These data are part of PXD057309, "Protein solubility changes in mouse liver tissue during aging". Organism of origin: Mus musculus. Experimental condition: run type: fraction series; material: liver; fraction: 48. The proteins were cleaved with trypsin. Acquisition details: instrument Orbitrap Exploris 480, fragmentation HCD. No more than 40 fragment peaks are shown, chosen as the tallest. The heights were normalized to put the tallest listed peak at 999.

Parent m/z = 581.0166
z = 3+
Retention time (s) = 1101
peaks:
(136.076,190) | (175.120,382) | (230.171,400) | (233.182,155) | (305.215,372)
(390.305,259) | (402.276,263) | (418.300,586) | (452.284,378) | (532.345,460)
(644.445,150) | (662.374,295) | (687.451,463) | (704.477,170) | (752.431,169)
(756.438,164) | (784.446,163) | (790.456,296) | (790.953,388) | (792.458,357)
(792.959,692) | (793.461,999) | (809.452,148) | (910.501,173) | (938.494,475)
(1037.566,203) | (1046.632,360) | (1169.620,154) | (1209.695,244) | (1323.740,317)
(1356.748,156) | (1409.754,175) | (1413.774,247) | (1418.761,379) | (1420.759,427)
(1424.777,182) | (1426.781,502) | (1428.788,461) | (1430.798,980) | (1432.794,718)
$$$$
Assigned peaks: [(136.076, "imm Y"), (175.120, "y1"), (305.215, "tag ion"), (390.305, "a1"), (402.276, "y4^2"), (418.300, "b1"), (532.345, "b2"), (662.374, "y9^2"), (687.451, "y3-NH3"), (704.477, "y3"), (752.431, "b4"), (809.452, "b5"), (910.501, "a6"), (938.494, "b6"), (1037.566, "b7"), (1046.632, "y7"), (1209.695, "y8"), (1323.740, "y9")]
Assignment: [+304.2071]-INYGGEVPK[+304.2071]R [secure]
PTMs: a TMTpro tag on the N-terminus and a TMTpro tag on K9
Monoisotopic mass: 1740.0179 Da
Precursor mass error: +5.7 ppm
Bonds covered: 8 of 9
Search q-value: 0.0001
Protein: SEC14-like protein 4 (Sec14l4, Q8R0F9)
Protein positions: 258-267
Order not fixed by the main ion series: P8-K9